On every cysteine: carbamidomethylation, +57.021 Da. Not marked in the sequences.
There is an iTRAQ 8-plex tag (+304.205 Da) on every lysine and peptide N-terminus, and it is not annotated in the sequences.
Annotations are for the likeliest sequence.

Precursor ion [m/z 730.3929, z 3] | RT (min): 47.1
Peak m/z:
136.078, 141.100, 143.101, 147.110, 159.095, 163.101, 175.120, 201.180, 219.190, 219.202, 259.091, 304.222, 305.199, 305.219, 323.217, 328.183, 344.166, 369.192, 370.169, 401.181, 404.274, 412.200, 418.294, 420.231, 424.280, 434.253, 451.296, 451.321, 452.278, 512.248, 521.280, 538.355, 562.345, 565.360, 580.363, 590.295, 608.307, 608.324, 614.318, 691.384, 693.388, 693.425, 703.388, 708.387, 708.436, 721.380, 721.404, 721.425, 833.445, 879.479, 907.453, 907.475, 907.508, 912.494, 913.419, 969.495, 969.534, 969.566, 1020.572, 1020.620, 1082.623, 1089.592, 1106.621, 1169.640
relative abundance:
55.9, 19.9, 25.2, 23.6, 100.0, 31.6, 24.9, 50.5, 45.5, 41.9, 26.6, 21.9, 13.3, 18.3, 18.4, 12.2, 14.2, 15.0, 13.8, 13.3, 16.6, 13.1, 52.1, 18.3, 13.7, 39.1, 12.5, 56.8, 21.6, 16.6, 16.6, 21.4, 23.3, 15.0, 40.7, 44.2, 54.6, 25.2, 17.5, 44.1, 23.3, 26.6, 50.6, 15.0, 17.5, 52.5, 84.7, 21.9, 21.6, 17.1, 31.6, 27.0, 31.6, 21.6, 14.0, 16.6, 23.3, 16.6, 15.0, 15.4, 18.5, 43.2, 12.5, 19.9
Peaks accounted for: imm. W = 159.10 | b1 = 434.25 | y1 = 451.32 | b2 = 521.28 | y2-18 = 562.35 | y2 = 580.36 | b3 = 608.32 | y3-17 = 691.38 | b4-18 = 703.39 | b4 = 721.40 | b5 = 907.48 | y5 = 912.49 | y6 = 969.53 | b6 = 1020.57 | y7 = 1082.62 | b7-18 = 1089.59 | y8 = 1169.64
Proposed sequence: ESSIWLSLGGFQEK
Reliability: firm
PTMs: only the fixed ones | Elemental formula: C86[13C]14H157N23[15N]2O29 | Monoisotopic mass: 2188.1989 Da | Error: -19.2 ppm | Matched intensity: 36% | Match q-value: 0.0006 | Order taken from the database: G10-Q12

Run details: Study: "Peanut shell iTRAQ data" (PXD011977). Sample: Arachis hypogaea. Conditions of this sample: run type: fraction series; material: shell; extract: high-pH reversed-phase peptide fraction; itraq channels: mixed treatment conditions. The digesting enzyme was trypsin. Measured on TripleTOF 5600.